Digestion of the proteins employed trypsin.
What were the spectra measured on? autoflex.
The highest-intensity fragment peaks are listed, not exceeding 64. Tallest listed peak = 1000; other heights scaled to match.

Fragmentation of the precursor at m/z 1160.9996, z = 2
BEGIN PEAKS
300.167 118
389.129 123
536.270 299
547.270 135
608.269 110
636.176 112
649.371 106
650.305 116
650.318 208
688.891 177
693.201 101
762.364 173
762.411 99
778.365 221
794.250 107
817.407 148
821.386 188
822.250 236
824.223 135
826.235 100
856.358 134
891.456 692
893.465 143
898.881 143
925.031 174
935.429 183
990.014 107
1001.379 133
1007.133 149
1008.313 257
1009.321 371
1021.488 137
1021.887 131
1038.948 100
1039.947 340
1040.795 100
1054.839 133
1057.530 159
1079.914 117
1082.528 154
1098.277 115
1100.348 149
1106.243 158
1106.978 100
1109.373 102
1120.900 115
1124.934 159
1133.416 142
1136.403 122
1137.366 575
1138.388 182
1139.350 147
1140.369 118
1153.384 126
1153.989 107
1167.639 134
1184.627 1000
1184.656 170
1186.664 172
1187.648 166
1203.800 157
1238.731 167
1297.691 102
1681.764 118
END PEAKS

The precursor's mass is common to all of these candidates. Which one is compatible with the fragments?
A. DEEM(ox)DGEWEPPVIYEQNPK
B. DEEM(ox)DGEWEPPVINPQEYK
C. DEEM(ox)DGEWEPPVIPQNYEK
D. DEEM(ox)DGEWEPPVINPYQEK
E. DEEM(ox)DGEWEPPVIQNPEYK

E, namely DEEM(ox)DGEWEPPVIQNPEYK. b and y ions with a match: 9 for A, 9 for B, 9 for C, 9 for D and 11 for E.

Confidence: confident
Peaks accounted for: 536.270 y4, 636.176 b5, 650.318 y5, 693.201 b6, 778.365 y6, 794.250 a7, 822.250 b7, 891.456 y7, 1008.313 b8, 1038.948 y17^2, 1109.373 a9, 1137.366 b9, 1184.627 y10